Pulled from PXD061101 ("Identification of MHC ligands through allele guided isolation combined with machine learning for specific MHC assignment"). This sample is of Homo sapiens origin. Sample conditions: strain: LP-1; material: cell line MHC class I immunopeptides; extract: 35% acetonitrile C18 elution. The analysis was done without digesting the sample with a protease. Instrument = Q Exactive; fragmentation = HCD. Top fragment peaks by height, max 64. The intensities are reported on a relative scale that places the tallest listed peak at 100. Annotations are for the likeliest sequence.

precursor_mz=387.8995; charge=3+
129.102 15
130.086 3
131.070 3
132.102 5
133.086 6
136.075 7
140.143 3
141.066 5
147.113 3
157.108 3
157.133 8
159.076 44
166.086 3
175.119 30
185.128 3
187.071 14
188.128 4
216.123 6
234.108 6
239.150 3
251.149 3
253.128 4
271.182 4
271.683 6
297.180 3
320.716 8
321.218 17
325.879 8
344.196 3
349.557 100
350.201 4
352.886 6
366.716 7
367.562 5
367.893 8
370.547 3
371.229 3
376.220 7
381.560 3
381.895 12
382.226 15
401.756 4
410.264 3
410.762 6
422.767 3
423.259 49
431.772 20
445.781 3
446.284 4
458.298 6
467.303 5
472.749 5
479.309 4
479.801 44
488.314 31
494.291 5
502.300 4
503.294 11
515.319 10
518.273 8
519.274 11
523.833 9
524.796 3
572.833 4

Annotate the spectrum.
y1 +R at 175.119; y4(2+) +YVR at 297.180; y6(2+) +LR at 431.772; y7(2+) +I at 488.314; y7(3+) at 325.879; y8(2+) +A at 523.833; y8(3+) at 349.557; b2 +DA at 187.071; b8(2+) at 494.291; y1-H2O at 157.108; y5-NH3(2+) at 366.716; y6-NH3(2+) at 423.259; y7-NH3(2+) at 479.801; y8-NH3(2+) at 515.319; a2 at 159.076; prec-H2O(3+) at 381.895; prec-NH3(3+) at 382.226; internal AI-CO at 157.133; internal AI at 185.128; imm Y at 136.075

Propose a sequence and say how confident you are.
DAILRYVRR
Conf.: 0.99